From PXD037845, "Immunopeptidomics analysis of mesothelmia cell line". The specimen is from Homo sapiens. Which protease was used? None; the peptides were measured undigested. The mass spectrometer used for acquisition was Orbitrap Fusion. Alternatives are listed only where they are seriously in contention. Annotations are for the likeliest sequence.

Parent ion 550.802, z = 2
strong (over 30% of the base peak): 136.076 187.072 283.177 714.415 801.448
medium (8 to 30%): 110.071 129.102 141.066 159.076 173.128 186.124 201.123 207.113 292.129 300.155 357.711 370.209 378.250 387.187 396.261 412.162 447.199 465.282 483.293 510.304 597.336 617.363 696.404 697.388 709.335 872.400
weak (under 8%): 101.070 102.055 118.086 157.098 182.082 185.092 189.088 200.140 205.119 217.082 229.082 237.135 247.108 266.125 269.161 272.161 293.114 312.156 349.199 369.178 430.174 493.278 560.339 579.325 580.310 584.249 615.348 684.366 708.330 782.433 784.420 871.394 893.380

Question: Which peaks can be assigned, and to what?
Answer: 118.086 -> y1+, 205.119 -> y2+, 560.339 -> y5+, 617.363 -> y6+, 714.415 -> y7+, 357.711 -> y7++, 801.448 -> y8+, 187.072 -> b2+, 300.155 -> b3+, 387.187 -> b4+, 696.404 -> y7-H2O+, 697.388 -> y7-NH3+, 349.199 -> y7-NH3++, 784.420 -> y8-NH3+, 369.178 -> b4-H2O+, 159.076 -> a2+, 272.161 -> a3+, 157.098 -> internal SP-CO, 173.128 -> internal IS-CO, 185.092 -> internal SP, 186.124 -> internal GK, 201.123 -> internal IS, 283.177 -> internal PGK, 370.209 -> internal SPGK, 396.261 -> internal PGKI, 510.304 -> internal PGKIN, 597.336 -> internal PGKINS, 102.055 -> imm. E

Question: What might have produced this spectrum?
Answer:
1) GEISPGKINSV, probability 99%

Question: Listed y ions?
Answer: y1, y2, y5, y6, y7 and y8.

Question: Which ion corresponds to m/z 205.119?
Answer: The ion observed at m/z 205.119 is y2+. It represents the last 2 residues (SV), charge 1+.

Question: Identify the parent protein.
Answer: Sodium/hydrogen exchanger 7 (SLC9A7, Q96T83), residues 157 to 167.

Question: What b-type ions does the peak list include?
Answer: b2, b3 and b4.